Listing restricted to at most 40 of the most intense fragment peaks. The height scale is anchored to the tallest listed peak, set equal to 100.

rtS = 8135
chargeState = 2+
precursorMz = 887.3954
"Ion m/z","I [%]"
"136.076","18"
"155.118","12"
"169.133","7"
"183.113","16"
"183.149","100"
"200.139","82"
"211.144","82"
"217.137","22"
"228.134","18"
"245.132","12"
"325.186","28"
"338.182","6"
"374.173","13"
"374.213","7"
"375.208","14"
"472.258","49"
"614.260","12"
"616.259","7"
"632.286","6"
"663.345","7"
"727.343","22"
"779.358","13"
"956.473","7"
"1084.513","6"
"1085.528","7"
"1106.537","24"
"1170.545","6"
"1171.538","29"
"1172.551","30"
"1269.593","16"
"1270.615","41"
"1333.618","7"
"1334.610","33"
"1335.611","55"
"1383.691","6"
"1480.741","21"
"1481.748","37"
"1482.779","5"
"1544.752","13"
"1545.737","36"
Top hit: LMEMYNNVFC[Carbamidomethyl]PPMK
How sure: 0.99
Also possible: nothing close
Modified residues: carbamidomethylation on C10
Formula: C78H120N18O21S4
Calculated monoisotopic mass: 1772.7758 Da
Error: +0.2 ppm
Backbone bonds with an ion: 7 of 13
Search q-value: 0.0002
Protein: SLIT-ROBO Rho GTPase-activating protein 2 (Srgap2, Q91Z67)
Residues: 329-342
Species: Mus musculus
Stretches of unproven order: L1-M2, Y5-V8, P12-K14
Annotation: 136.076 is Imm-Y | 217.137 is a2 | 245.132 is b2 | 374.173 is b3 | 375.208 is y3 | 472.258 is y4 | 632.286 is y5 | 779.358 is y6 | 1269.593 is y10

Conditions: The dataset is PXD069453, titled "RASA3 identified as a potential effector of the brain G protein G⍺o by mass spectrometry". Source organism: Mus musculus. Conditions of this sample: material: whole brain lysate immunoprecipitate; treatment: control IgG IP; extract: gel plug in-gel tryptic digest. Peptides were generated by digestion with trypsin. These are HCD spectra acquired on Q Exactive Plus.